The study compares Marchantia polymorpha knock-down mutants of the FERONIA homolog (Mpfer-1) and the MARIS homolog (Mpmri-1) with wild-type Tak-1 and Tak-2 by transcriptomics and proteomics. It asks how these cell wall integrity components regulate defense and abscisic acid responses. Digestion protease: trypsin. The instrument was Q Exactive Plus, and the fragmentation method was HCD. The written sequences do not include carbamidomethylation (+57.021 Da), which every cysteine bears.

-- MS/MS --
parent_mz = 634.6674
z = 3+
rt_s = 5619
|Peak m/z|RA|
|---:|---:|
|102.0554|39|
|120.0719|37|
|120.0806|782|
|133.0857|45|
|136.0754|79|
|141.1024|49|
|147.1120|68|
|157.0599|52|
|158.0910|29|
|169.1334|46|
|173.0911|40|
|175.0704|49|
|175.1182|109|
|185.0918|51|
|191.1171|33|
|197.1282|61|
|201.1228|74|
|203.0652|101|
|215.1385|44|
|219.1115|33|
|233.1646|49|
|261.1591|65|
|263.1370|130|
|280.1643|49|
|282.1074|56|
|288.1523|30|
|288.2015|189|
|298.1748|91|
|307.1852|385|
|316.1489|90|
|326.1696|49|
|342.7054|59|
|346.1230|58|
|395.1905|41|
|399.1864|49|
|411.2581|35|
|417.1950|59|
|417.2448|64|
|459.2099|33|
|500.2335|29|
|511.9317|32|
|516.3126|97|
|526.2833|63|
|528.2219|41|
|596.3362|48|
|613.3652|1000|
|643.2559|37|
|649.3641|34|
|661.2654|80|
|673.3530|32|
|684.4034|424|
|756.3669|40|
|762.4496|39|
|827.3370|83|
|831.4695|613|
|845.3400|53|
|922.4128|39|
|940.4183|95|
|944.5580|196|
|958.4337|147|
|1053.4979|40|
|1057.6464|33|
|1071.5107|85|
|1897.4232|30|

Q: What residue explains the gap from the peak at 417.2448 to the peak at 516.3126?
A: Spacing 99.0678 -> valine (V), residue mass 99.0684.

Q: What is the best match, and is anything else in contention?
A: SDLTEDPSLLFAPVELR (confident)

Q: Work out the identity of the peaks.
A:
y5+	613.3652
imm F	120.0806
y7+	831.4695
y6+	684.4034
y5++	307.1852
y8+	944.5580
y2+	288.2015
b9+	958.4337
y1+	175.1182
b2+	203.0652
y4+	516.3126
b9-H2O+	940.4183
internal PSL	298.1748
b3+	316.1489
b10+	1071.5107
b8-H2O+	827.3370
b6+	661.2654
internal SL	201.1228
internal LF	261.1591
y3+	417.2448
internal PV	197.1282
y6++	342.7054
b4+	417.1950
internal TED	346.1230
b8+	845.3400
internal PS	185.0918
a2+	175.0704
internal LF-CO	233.1646
internal PVE	326.1696
b4-H2O+	399.1864
internal PSL-H2O	280.1643
y5-NH3+	596.3362
internal PV-CO	169.1334
internal LT	215.1385
b5-H2O+	528.2219
b10-H2O+	1053.4979
imm E	102.0554
b6-H2O+	643.2559
internal PSLL	411.2581
internal DLTE	459.2099
internal FA	219.1115
y9+	1057.6464
internal FA-CO	191.1171
a3+	288.1523
y1-NH3+	158.0910

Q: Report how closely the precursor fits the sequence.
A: By calculation the m/z is 634.6667, which means an error of +1.1 ppm.

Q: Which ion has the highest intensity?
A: Peak at m/z 613.3652, assigned y5+: the last 5 residues (PVELR), charge 1+.

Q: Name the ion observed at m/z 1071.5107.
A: For m/z 1071.5107, the assignment is b10+: the first 10 residues (SDLTEDPSLL), charge 1+.